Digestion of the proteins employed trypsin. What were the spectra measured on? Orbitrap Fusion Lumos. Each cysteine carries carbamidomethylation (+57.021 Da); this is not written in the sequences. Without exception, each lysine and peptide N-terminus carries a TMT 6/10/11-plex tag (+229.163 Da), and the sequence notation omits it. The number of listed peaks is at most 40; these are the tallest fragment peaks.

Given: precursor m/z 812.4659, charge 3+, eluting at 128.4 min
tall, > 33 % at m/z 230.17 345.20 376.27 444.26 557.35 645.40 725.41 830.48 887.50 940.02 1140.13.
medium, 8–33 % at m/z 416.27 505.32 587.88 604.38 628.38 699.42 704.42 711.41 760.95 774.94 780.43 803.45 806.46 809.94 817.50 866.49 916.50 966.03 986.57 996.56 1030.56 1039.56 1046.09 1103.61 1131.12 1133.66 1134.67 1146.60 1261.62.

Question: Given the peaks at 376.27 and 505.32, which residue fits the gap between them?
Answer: Delta = 129.05; match: glutamate (E) (residue mass 129.04).

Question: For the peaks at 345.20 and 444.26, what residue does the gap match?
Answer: The residue matching the gap of 99.06 is valine (V), residue mass 99.07.

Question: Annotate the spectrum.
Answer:
y1 +K 376.27
y2 +E 505.32
y3 +V 604.38
y5 +PE 830.48
y6 +G 887.50
y7 +V 986.57
y8 +C 1146.60
y9 +D 1261.62
y10++ +K 809.94
y11++ +L 866.49
y12++ +F 940.02
y13++ +L 996.56
y14++ +V 1046.09
b1 +D 345.20
b2 +V 444.26
b3 +L 557.35
b4 +F 704.42
b5 +L 817.50
b6++ +K 587.88
b7++ +D 645.40
b8++ +C 725.41
b9++ +V 774.94
b10++ +G 803.45
b12++ +PE 916.50
b13++ +V 966.03
b14++ +E 1030.56
a2 416.27
prec-H2O+++ 806.46
intact tag 230.17

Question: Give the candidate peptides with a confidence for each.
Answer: DVLFLKDCVGPEVEK - firm, 99%

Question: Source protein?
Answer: Phosphoglycerate kinase (PGK2, A0ABI7YIU8), residues 201 to 215; the same sequence is also encoded elsewhere (other genes: 1).

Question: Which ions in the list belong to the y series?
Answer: y1, y2, y3, y5, y6, y7, y8, y9, y10, y11, y12, y13 and y14.

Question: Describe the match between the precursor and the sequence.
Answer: Expected m/z 812.4656; deviation +0.3 ppm.

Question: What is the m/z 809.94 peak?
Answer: The ion y10++ accounts for m/z 809.94: the last 10 residues (KDCVGPEVEK), charge 2+.